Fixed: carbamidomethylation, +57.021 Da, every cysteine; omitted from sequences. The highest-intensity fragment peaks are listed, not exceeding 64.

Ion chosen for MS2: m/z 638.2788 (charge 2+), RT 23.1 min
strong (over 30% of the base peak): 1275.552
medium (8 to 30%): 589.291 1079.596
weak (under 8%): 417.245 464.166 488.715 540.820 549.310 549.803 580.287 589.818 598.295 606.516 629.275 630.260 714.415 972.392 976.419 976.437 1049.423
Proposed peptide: RAS[Phospho]S[Phospho]PSLIER 0.90
PTMs: phosphorylation on S3 and phosphorylation on S4 | Theoretical neutral mass: 1274.5421 Da | Explained intensity: 77% | Protein match: Uncharacterized protein C1orf226 (C1orf226, A1L170) | Position in protein: 220-229 | Taxon: Homo sapiens | Stretches of unproven order: R1-S4, P5-L7, E9-R10
Fragment annotation: 1275.552 = prec; 589.291 = prec-H3PO4(2+); 714.415 = y6; 417.245 = y3; 972.392 = b8; 464.166 = b4-H3PO4; 629.275 = prec-H2O(2+)

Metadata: Sample organism: Homo sapiens. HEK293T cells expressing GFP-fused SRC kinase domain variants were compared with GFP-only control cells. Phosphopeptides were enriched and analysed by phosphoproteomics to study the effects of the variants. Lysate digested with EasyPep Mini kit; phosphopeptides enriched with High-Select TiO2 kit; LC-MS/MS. Conditions of this sample: strain: HEK293T; material: cell lysate; extract: TiO2 phosphopeptide enrichment. Digest: trypsin.